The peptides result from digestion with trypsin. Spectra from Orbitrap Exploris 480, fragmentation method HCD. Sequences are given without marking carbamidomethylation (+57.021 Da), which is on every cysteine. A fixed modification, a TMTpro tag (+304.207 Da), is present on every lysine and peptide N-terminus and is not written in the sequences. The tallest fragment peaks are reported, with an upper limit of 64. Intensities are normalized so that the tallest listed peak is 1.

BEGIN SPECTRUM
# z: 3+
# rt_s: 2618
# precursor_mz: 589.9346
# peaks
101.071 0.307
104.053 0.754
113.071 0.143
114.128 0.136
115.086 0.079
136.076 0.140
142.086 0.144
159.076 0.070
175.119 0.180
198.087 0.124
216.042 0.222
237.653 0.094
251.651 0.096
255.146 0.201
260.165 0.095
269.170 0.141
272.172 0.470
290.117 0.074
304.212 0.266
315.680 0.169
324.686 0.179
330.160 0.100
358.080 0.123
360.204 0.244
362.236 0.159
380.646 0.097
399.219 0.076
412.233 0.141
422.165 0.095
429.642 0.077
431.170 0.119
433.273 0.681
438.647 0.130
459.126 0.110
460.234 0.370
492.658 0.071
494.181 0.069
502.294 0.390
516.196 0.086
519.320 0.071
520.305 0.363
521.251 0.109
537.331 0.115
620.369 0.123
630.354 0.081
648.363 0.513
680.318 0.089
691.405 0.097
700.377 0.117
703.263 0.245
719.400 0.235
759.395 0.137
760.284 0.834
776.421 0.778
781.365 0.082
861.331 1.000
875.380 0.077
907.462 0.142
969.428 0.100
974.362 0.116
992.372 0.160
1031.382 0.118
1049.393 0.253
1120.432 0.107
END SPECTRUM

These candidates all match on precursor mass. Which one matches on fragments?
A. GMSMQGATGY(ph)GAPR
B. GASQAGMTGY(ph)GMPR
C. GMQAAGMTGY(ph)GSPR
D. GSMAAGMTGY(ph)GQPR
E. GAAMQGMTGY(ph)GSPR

B = GASQAGMTGY(ph)GMPR. Matched b and y ion counts: 3 for A, 18 for B, 3 for C, 3 for D and 4 for E.

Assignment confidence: 0.99
Matched peaks: 101.071 = imm. Q, 104.053 = imm. M, 136.076 = imm. Y, 159.076 = int AS, 175.119 = y1, 216.042 = imm. Y(ph), 255.146 = y2-NH3, 272.172 = y2, 290.117 = int GMT, 358.080 = int GY(ph)G, 362.236 = b1, 380.646 = y6 2+, 422.165 = y7-H2O 2+, 431.170 = y7 2+, 433.273 = b2, 459.126 = int TGY(ph)G, 460.234 = y4, 502.294 = b3-H2O, 516.196 = y9-H2O 2+, 520.305 = b3, 620.369 = a4, 630.354 = b4-H2O, 648.363 = b4, 691.405 = a5, 703.263 = y5, 719.400 = b5, 759.395 = b6-NH3, 760.284 = y6, 776.421 = b6, 861.331 = y7, 907.462 = b7, 974.362 = y8-H2O, 992.372 = y8, 1031.382 = y9-H2O, 1049.393 = y9, 1120.432 = y10